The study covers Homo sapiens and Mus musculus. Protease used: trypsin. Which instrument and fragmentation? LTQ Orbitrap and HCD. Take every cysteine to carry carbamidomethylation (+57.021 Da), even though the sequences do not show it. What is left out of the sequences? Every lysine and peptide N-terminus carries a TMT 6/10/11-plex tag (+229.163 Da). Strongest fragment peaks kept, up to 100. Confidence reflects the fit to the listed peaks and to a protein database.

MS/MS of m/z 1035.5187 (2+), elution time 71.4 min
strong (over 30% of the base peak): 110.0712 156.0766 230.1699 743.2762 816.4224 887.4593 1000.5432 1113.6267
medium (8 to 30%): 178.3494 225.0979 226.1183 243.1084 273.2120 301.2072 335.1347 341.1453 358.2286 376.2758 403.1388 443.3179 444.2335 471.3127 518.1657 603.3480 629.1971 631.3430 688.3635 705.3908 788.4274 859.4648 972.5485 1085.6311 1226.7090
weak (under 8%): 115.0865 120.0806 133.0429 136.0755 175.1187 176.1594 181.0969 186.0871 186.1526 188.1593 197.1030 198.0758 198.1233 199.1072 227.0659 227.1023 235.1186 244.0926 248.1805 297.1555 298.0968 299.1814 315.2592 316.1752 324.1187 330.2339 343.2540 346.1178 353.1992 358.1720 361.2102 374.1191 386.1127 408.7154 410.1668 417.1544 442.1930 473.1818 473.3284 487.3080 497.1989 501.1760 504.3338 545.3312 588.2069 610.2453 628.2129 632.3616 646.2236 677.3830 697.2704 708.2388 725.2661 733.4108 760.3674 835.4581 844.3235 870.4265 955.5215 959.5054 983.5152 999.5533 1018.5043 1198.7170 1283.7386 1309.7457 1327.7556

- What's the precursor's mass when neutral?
  Neutral mass: 2069.023 Da; formula: (m/z − 1.00728) × 2.

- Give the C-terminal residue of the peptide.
  Histidine, i.e. H.

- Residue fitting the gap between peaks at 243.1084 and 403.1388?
  The distance between the peaks is 160.0304, which fits the residue mass of cysteine (C) with carbamidomethylation, 160.0306.

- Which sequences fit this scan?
  AGLCGQALLLTPQDCSH [0.99]

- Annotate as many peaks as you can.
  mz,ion
887.4593,b7
1000.5432,b8
816.4224,b6
230.1699,whole tag
156.0766,y1
1113.6267,b9
110.0712,imm(H)
743.2762,y6
788.4274,a6
631.3430,b4
243.1084,y2
471.3127,b3
341.1453,int(PQD)
859.4648,a7
518.1657,y4
1226.7090,b10
358.2286,b2
403.1388,y3
226.1183,int(PQ)
972.5485,a8
688.3635,b5
301.2072,b1
443.3179,a3
225.0979,y2-H2O
1085.6311,a9
603.3480,a4
629.1971,y5-NH3
273.2120,a1
501.1760,int(PQDC)
844.3235,y7
346.1178,int(CGQ)
725.2661,y6-H2O
588.2069,int(PQDCS)
244.0926,int(QD)
1327.7556,b11
186.0871,int(GQ)
628.2129,y5-H2O
442.1930,int(TPQD)
983.5152,b8-NH3
133.0429,imm(C(cam))
1198.7170,a10
198.1233,int(PQ-CO)
1309.7457,b11-H2O
417.1544,int(CGQA)
199.1072,int(TP)
181.0969,int(TP-H2O)
646.2236,y5
330.2339,a2
870.4265,b7-NH3

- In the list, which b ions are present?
  b1, b2, b3, b4, b5, b6, b7, b8, b9, b10 and b11.

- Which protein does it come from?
  Actin maturation protease (ACTMAP, Q5BKX5, Homo sapiens), residues 335 to 351.

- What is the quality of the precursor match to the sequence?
  A theoretical m/z of 1035.5191 puts the error at -0.4 ppm.

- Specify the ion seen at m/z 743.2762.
  The ion observed at m/z 743.2762 is y6. It represents the last 6 residues (PQDCSH), charge 1+.